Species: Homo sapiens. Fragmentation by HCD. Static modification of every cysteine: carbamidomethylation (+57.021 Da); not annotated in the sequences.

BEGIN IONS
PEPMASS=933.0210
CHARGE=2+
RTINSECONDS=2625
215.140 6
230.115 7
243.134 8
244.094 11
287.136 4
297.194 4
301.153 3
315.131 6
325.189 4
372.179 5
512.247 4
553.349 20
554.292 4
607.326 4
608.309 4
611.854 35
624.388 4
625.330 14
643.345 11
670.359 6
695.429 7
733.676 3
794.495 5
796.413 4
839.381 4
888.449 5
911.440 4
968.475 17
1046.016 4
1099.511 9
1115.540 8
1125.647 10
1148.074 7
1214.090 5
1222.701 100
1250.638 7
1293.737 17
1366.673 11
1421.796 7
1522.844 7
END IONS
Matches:
  AGTITQAPPYAVAAPPLAR | confident
Mods: none
Elemental formula: C85H137N23O24
Precursor error: +3.6 ppm
Share of listed intensity explained: 65%
Backbone bonds with an ion: 10 of 18
Protein match: Cdc42 effector protein 4 (CDC42EP4, Q9H3Q1)
Location: 246-264
Residues whose order the peaks leave open: A1-T3, P9-A11, P15-R19
Explained peaks:
1222.701  y_12
611.854  y_12²⁺
553.349  y_5
1293.737  y_13
625.330  b_7-H2O
643.345  b_7
1125.647  y_11
695.429  y_7
1522.844  y_15
1421.796  y_14
230.115  b_3
215.140  int. TI
794.495  y_8
325.189  b_4-H2O
624.388  y_6
554.292  b_6-H2O
301.153  int. TQA